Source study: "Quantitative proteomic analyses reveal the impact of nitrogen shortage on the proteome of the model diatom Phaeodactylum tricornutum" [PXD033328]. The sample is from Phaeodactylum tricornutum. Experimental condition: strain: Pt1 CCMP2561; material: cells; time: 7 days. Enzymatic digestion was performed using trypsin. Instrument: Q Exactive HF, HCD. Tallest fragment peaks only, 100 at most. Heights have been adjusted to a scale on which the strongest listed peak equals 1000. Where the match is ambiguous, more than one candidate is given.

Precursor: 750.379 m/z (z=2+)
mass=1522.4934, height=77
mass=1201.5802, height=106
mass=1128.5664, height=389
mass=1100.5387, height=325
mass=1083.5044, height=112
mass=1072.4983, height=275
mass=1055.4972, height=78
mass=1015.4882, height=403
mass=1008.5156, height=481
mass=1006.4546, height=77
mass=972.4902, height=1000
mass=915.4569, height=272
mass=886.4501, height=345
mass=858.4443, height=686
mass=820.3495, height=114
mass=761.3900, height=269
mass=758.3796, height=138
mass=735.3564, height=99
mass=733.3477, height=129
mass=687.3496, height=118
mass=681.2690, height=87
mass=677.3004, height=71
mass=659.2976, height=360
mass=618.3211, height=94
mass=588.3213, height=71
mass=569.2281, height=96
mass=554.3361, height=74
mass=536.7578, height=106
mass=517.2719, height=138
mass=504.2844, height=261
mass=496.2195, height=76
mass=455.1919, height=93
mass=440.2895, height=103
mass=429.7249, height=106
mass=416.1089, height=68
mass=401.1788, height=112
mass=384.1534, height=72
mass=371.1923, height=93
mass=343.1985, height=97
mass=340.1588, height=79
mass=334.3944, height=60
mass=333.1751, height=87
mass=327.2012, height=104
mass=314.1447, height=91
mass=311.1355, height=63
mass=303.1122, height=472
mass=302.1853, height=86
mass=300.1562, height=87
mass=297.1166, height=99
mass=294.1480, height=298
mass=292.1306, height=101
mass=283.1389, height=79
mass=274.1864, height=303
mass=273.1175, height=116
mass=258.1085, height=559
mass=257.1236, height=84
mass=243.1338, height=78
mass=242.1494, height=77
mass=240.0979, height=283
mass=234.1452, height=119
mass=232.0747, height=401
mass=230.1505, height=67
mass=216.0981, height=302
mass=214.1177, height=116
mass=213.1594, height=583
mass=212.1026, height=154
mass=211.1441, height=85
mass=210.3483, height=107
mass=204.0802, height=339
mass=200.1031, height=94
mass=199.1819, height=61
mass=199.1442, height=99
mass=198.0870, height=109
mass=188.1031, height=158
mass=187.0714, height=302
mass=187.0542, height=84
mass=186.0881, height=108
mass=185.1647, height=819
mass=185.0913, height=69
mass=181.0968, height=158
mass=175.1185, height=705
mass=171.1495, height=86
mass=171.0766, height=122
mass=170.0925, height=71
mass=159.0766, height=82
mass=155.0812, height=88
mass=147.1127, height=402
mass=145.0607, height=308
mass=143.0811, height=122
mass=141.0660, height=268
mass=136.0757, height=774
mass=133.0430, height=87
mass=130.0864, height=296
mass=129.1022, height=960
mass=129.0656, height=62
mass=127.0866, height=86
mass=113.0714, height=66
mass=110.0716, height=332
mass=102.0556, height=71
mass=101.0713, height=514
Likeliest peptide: LVNTPNQDNPLM(+15.99)K
Chance of being right: 99%
Theoretical neutral mass: 1498.7450 Da | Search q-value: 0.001 | Protein match: Superoxide dismutase (PTTT1_LOCUS13902, A0A8J9S3M0) | Species: Phaeodactylum tricornutum | Observed mass: 1498.743 Da
Ions assigned:
y1 +K	147.1127
y2 +M(+15.99)	294.1480
y4 +PL	504.2844
y5 +N	618.3211
y6 +D	733.3477
y9 +PNQ	1072.4983
y9 2+	536.7578
b2 +LV	213.1594
b3 +N	327.2012
y1-H2O	129.1022
y1-NH3	130.0864
y2-CH4SO	230.1505
y4-CH4SO	440.2895
y9-CH4SO	1008.5156
a2	185.1647
imm Q	101.0713
Probably mixed in: SGQQQGGPPFGGEVR, charge 2, m/z 750.86; its peaks: b2 145.0607, y1 175.1185, b3 273.1175, y2 274.1864, b4 401.1788, y5 517.2719, y7 761.3900, y8 858.4443, y10 972.4902